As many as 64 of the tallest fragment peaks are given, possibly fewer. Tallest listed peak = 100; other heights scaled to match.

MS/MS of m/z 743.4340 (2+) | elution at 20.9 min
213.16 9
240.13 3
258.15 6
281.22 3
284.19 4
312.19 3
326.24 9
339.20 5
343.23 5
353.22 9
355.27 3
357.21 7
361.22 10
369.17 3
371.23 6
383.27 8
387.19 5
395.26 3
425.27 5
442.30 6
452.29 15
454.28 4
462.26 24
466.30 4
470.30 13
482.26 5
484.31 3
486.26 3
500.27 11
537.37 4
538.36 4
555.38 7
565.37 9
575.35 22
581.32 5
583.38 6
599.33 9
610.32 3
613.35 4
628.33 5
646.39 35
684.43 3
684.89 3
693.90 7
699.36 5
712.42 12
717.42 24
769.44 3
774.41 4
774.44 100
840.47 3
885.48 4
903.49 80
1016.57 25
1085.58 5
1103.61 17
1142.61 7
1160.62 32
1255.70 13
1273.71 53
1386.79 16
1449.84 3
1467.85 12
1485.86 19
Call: VLLGSLEGAAITSVR - 0.99
Cleavages seen: 12 of 14; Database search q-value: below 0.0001; Organism: Akkermansia muciniphila; Precursor neutral mass: 1484.853 Da
Ion assignments:
- b2, 213.16
- LGS-H2O internal, 240.13
- LGS internal, 258.15
- LLG internal, 284.19
- b3, 326.24
- a4, 355.27
- AAIT internal, 357.21
- y3, 361.22
- LLGS internal, 371.23
- b4, 383.27
- GSLE internal, 387.19
- a5, 442.30
- b5-H2O, 452.29
- y4, 462.26
- b5, 470.30
- a6, 555.38
- b6-H2O, 565.37
- y5, 575.35
- b6, 583.38
- y6, 646.39
- a7, 684.43
- y14-H2O++, 684.89
- y14++, 693.90
- b7, 712.42
- y7, 717.42
- b8, 769.44
- y8, 774.44
- b9, 840.47
- y9-H2O, 885.48
- y9, 903.49
- y10, 1016.57
- y11-H2O, 1085.58
- y11, 1103.61
- y12-H2O, 1142.61
- y12, 1160.62
- y13-H2O, 1255.70
- y13, 1273.71
- y14, 1386.79
- precursor, 1485.86

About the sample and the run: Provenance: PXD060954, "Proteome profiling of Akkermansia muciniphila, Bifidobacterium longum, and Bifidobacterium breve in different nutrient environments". Organism: Akkermansia muciniphila ATCC BAA-835. Experimental condition: strain: ATCC BAA-835; treatment: monoculture; medium: BHI base medium; material: cell pellet; time: 24 h. Proteins were cut into peptides with trypsin. Note that the instrument was timsTOF Pro.